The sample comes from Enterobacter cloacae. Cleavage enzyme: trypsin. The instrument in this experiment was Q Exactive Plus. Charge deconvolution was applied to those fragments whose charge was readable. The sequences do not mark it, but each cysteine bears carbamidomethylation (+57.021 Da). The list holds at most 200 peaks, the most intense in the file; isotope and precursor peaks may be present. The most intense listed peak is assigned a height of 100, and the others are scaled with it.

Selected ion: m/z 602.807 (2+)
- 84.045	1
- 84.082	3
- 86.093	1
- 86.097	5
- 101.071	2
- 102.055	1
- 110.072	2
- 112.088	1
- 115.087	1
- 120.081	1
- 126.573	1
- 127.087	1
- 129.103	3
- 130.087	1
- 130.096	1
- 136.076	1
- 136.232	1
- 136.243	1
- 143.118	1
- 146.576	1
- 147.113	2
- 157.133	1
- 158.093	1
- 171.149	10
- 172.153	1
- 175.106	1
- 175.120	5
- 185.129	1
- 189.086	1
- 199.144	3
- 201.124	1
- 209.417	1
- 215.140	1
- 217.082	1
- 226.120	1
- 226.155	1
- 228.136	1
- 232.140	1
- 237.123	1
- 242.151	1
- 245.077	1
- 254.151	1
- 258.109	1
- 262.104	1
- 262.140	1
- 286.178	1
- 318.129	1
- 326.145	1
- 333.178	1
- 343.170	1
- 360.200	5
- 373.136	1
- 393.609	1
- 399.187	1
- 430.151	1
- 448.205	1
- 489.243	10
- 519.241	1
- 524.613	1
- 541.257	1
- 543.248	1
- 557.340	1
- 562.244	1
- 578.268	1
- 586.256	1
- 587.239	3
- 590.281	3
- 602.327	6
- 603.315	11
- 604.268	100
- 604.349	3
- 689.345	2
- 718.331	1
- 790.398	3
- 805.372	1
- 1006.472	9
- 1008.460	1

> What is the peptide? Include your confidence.
* VVSETVAADADK (99%)

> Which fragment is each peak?
171.149 is a2+, 1006.472 is y10+, 790.398 is y8+, 590.281 is y6+, 199.144 is b2+, 84.082 is imm(K-NH3), 129.103 is y1-H2O+, 147.113 is y1+, 689.345 is y7+, 519.241 is y5+, 130.087 is y1-NH3+, 448.205 is y4+, 84.045 is imm(E-H2O), 172.153 is a2+ 13C, 262.140 is y2+, 333.178 is y3+, 318.129 is internal-SET, 102.055 is imm(E), 373.136 is internal-ADAD, 258.109 is internal-AAD, 286.178 is b3+, 242.151 is internal-VAA

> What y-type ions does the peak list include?
y1, y2, y3, y4, y5, y6, y7, y8 and y10.

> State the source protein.
Biotin-independent malonate decarboxylase subunit gamma (TUM16652_08480, A0ABD0BQI6), residues 74 to 85; number of other genes with the same peptide: 3.

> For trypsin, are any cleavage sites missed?
There are none.